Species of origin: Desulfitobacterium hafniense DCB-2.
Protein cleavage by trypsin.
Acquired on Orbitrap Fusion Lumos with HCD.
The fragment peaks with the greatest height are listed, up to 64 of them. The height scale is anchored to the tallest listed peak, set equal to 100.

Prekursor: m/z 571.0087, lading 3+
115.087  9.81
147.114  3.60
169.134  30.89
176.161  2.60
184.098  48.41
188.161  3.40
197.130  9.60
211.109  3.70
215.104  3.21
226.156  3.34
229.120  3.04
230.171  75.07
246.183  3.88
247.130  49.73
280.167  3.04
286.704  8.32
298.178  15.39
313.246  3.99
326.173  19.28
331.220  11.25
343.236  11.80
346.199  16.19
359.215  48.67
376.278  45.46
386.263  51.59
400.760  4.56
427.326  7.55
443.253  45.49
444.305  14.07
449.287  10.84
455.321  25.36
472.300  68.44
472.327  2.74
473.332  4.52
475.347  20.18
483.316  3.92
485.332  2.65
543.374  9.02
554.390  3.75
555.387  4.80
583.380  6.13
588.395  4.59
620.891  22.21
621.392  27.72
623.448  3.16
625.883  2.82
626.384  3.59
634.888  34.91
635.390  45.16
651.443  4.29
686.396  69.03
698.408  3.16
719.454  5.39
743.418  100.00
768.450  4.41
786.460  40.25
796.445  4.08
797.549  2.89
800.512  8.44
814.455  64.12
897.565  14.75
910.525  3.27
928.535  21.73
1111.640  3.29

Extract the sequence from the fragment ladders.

Neutral mass 1710.004 Da (precursor m/z 571.0087, 3+).

y ladder, starting at 19.018 for water plus a proton, read from the C-terminus:
y1 376.278: +357.260 = K(+229.16)
y2 475.347: +99.069 = V
y? 800.512: +325.165 = an open gap
y? 897.565: +97.053 = P
Between the last y ion and the whole peptide (MH+): 813.45 = an open gap

b series from the N-terminal end, starting value H+ (1.007):
b1 359.215: +358.208 = E with the terminal +229.16
b2 472.300: +113.085 = L/I
b4 686.396: +214.096 = a gap that may be D + V (this step gives no order)
b5 743.418: +57.022 = G
b6 814.455: +71.037 = A

These steps get as far as [TMT6plex]-EL[214.096 Da]GAP[325.165 Da]VK[TMT6plex], leaving the gaps open. Any L could be I.

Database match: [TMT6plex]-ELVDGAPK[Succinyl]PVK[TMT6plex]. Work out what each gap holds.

The gap of 214.096 is VD, calculated 214.095.
The gap of 325.165 is K[Succinyl]P, calculated 325.164.
The whole peptide comes to 1709.997 Da, against 1710.004 measured.

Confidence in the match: 90%
Fragment ions:
376.278	y1
475.347	y2
286.704	y3^2
800.512	y4
400.760	y4^2
897.565	y5
449.287	y5^2
359.215	b1
472.300	b2
686.396	b4
743.418	b5
814.455	b6
554.390	y3-H2O
796.445	b6-H2O
331.220	a1
444.305	a2
543.374	a3
786.460	a6
169.134	int(PV-CO)
197.130	int(PV)
215.104	int(VD)
298.178	int(PK[Succinyl]-CO)
326.173	int(PK[Succinyl])
230.171	tag ion